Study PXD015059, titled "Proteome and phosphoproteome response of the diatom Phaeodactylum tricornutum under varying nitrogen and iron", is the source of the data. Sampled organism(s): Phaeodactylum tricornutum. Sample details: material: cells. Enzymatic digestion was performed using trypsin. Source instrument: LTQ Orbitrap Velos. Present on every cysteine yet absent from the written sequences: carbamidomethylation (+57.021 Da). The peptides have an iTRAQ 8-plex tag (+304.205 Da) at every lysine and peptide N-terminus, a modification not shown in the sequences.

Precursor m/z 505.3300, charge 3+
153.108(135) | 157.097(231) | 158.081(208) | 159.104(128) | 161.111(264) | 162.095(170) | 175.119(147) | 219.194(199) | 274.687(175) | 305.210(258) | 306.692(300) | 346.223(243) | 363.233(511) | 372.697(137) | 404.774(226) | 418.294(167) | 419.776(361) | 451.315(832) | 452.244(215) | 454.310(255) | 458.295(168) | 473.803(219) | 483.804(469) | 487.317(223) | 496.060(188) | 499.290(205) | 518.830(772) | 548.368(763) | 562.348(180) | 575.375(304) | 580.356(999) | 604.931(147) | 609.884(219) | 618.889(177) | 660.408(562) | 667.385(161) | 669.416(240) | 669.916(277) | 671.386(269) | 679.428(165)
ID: GHILLQPK
Estimated probability: 98%
Competing matches: -
Mods: only the fixed ones; Calculated monoisotopic mass: 1512.9602 Da; Precursor mass error: +5.3 ppm; Intensity explained: 33%; Protein: Photosystem II extrinsic protein V (psbV, A0T0C6); Species: Phaeodactylum tricornutum; Termini: one end was not made by the enzyme; Stretches of unproven order: G1-H2
Fragment matches:
274.687 → y2++
305.210 → intact tag
306.692 → b3++
363.233 → b4++
419.776 → b5++
451.315 → y1
483.804 → b6++
499.290 → b2
548.368 → y2